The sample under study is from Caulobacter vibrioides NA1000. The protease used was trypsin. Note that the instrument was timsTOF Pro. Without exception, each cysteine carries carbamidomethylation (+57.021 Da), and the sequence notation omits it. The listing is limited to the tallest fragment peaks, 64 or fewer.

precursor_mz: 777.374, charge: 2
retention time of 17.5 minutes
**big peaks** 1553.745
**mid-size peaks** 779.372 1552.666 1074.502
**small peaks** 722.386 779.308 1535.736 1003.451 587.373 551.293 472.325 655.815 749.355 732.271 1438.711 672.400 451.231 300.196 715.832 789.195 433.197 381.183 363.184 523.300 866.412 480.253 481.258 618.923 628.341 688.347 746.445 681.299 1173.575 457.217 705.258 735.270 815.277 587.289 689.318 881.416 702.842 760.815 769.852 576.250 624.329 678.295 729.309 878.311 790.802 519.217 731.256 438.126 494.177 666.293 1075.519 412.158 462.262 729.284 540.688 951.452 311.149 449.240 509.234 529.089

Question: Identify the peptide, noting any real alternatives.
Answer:
  DKHVAHSVNDFER - 0.99

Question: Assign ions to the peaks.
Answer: b3-H2O = 363.184, b3 = 381.183, y3 = 451.231, b4 = 480.253, a5 = 523.300, b5 = 551.293, y10(2+) = 587.289, y11(2+) = 655.815, b6 = 688.347, y6 = 779.372, y7 = 866.412, y8 = 1003.451, y9 = 1074.502, y10 = 1173.575, y12 = 1438.711, p = 1553.745

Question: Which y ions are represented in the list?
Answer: y3, y6, y7, y8, y9, y10, y11 and y12.

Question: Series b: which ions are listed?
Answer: b3, b4, b5 and b6.

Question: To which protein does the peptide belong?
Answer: Uncharacterized protein (CCNA_02377, A0A0H3CAB0), residues 132 to 144.

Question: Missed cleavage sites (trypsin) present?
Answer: Yes, 1; the enzyme did not cut after K2.